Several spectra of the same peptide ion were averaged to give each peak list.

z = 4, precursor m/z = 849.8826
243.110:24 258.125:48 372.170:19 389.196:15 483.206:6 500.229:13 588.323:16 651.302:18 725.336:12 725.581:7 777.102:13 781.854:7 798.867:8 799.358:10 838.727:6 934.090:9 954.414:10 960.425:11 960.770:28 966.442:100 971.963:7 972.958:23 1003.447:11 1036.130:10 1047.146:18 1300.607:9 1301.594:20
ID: AWNQPGNNGQDRDPWGSSKPGGNSEGN[Deamidated]GNKGGR
Estimated confidence: 55%
Annotated peaks:
internal-NQ: 243.11
b2: 258.13
b3: 372.17
b4-NH3: 483.21
b4: 500.23
y6: 588.32
y14^2: 651.30
y28^3: 934.09
y29^3: 966.44
y31^3: 1047.15
y14: 1301.59

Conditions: This one is from Escherichia coli. Note that fragmentation was by HCD.